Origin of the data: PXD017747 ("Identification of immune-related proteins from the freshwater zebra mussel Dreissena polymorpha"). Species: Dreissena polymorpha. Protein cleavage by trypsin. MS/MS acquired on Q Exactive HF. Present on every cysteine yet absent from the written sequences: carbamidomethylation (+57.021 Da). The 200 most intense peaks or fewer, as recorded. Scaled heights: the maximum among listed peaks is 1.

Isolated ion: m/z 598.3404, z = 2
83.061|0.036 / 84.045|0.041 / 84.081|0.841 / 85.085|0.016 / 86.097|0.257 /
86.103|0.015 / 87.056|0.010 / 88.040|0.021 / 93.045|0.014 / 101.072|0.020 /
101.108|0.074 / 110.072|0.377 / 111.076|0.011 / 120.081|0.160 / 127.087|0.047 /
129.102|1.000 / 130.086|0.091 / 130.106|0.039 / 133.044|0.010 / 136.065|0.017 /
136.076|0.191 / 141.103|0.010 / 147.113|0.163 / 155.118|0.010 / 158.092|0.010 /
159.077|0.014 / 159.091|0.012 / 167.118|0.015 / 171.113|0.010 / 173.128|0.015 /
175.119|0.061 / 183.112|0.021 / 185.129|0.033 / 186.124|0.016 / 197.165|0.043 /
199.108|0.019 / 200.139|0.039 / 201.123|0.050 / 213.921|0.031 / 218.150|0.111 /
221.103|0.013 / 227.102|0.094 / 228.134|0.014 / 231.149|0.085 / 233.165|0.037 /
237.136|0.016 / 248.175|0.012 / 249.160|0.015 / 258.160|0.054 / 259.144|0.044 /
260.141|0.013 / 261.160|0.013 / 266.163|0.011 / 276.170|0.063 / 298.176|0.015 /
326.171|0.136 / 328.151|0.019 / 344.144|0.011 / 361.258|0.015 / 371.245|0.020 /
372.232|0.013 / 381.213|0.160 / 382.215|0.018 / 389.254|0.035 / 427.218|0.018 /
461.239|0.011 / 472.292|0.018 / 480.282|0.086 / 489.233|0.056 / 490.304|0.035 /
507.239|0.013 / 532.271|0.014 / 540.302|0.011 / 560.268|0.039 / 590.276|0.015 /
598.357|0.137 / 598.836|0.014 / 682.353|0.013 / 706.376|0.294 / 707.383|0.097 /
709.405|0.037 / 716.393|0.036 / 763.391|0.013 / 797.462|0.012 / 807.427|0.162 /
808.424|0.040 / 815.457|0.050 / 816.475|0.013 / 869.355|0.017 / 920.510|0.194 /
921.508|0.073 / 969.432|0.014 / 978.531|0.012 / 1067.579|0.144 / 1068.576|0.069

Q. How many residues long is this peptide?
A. Residue count: 10.

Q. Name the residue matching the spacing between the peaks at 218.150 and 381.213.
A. Gap 163.063: tyrosine (Y), residue mass 163.063.

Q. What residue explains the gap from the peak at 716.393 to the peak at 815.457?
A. Difference 99.064, in line with valine (V) (residue mass 99.068).

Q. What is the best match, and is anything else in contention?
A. KFLTPEVYAK (near certain, 99%)

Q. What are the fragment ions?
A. y1 = 147.113, y2 = 218.150, y3 = 381.213, y4 = 480.282, y6 = 706.376, y7 = 807.427, y8 = 920.510, y9 = 1067.579, b2 = 276.170, b3 = 389.254, b4 = 490.304, b6 = 716.393, b7 = 815.457, b8 = 978.531, y1-H2O = 129.102, y1-NH3 = 130.086, y2-H2O = 200.139, y2-NH3 = 201.123, b2-H2O = 258.160, b2-NH3 = 259.144, b3-H2O = 371.245, b3-NH3 = 372.232, b4-H2O = 472.292, b7-H2O = 797.462, a1 = 101.108, a2 = 248.175, a3 = 361.258, int(TP-CO) = 171.113, int(TP) = 199.108, int(PE) = 227.102, int(FL-CO) = 233.165, int(FL) = 261.160, int(PEV) = 326.171, int(TPE) = 328.151, int(TPEV) = 427.218, int(PEVY) = 489.233, int(PEVYA) = 560.268, immonium E-H2O = 84.045, immonium K-NH3 = 84.081, immonium L/I = 86.097, immonium F = 120.081, immonium Y = 136.076, immonium K-NH3 M+1 = 85.085, y1-H2O M+1 = 130.106, y3 M+1 = 382.215, y6 M+1 = 707.383, y7 M+1 = 808.424, y8 M+1 = 921.508, y9 M+1 = 1068.576

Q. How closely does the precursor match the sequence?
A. Computed m/z 598.3397, giving +1.2 ppm error.